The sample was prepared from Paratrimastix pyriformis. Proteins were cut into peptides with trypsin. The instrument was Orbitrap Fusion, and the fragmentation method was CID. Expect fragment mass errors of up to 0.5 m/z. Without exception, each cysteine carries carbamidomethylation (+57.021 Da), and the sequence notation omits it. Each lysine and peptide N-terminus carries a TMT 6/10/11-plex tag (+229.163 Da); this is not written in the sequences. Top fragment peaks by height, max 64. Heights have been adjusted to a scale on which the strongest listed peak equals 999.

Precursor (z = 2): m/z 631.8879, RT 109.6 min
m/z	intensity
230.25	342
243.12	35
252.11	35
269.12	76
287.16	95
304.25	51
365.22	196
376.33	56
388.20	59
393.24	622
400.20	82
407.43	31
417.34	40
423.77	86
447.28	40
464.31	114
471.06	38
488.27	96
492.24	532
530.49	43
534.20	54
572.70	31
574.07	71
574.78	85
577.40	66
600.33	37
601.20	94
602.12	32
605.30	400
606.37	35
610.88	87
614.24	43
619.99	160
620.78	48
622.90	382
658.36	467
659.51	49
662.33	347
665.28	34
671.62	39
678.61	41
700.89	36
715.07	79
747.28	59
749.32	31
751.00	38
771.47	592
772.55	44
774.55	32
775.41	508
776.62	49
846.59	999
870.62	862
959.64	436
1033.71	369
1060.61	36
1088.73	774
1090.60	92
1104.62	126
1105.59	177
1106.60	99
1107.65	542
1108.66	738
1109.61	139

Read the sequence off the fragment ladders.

Converting the precursor at m/z 631.8879 (2+) to neutral mass gives 1261.761 Da.

Stepping through the y ions from the C-terminus, beginning from water plus a proton (19.018):
y2 304.25: +285.23 = a mass that would fit E + R, or V + W
y3 417.34: +113.09 = L/I
y4 488.27: +70.93 = A
y5 601.20: +112.93 = L/I
y6 658.36: +57.16 = G
y7 771.47: +113.11 = L/I
y8 870.62: +99.15 = V
From the last y ion to the intact peptide (MH+): 392.15 = Y with the terminal +229.16

b ions read from the N-terminal end; the starting point is a proton (1.007):
b1 393.24: +392.23 = Y with the terminal +229.16
b2 492.24: +99.00 = V
b3 605.30: +113.06 = L/I
b4 662.33: +57.03 = G
b5 775.41: +113.08 = L/I
b6 846.59: +71.18 = A
b7 959.64: +113.05 = L/I
b8 1088.73: +129.09 = E
Last b ion to MH+ minus water: 156.03 = R

YVLGLAIER is the matched peptide, and its calculated mass is 1261.760 Da. The mass differences alone cannot distinguish L from I.

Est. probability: 0.99
Interpreted peaks:
| m/z | ion |
|---|---|
| 304.25 | y2 |
| 417.34 | y3 |
| 488.27 | y4 |
| 601.20 | y5 |
| 658.36 | y6 |
| 771.47 | y7 |
| 870.62 | y8 |
| 393.24 | b1 |
| 492.24 | b2 |
| 605.30 | b3 |
| 662.33 | b4 |
| 775.41 | b5 |
| 846.59 | b6 |
| 959.64 | b7 |
| 1088.73 | b8 |
| 287.16 | y2-NH3 |
| 400.20 | y3-NH3 |
| 365.22 | a1 |
| 464.31 | a2 |
| 577.40 | a3 |
| 1060.61 | a8 |
| 622.90 | p-H2O(2+) |
| 602.12 | y5 13C |
| 606.37 | b3 13C |
| 659.51 | y6 13C |
| 772.55 | y7 13C |